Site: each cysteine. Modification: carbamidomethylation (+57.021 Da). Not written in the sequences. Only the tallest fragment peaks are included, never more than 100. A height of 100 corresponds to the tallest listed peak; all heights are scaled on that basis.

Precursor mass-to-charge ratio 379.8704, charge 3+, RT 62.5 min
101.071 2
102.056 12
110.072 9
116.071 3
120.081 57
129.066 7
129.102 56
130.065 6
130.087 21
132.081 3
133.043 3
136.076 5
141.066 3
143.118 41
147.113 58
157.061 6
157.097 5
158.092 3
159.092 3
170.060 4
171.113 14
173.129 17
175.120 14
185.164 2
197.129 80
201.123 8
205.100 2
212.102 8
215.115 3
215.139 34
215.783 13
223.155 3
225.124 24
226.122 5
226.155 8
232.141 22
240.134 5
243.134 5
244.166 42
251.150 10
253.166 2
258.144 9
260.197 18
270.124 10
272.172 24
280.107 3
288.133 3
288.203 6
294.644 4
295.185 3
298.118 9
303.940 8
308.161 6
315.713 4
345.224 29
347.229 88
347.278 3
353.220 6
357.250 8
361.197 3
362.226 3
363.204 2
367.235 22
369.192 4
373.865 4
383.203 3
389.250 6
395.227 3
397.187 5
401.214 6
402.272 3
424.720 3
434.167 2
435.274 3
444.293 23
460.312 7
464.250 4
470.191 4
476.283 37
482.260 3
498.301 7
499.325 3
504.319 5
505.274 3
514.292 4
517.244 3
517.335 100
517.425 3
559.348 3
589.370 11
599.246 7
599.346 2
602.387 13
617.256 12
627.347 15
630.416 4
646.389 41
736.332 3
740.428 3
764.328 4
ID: QDDKFFLPK (confidence 0.99)
Mods: none
Intensity explained: 23%
Cleavages seen: 5 of 8
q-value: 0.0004
Source protein: Insulin-degrading enzyme (Ide, Q9JHR7)
Order not shown by the fragments: D2-F5
Interpreted peaks:
101.071	a1
120.081	F immonium
129.102	y1-H2O
130.087	y1-NH3
147.113	y1
226.155	y2-H2O
244.166	y2
357.250	y3
373.865	p-H2O³⁺
470.191	b4-NH3
504.319	y4
505.274	y8²⁺
617.256	b5-NH3
764.328	b6-NH3

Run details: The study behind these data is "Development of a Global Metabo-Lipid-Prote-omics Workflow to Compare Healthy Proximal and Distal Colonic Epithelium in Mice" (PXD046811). Sample from Mus musculus. Sample conditions: genotype: wild type; health: healthy. The peptides come from proteins digested with trypsin. The instrument was Q Exactive HF-X, and the fragmentation method was HCD.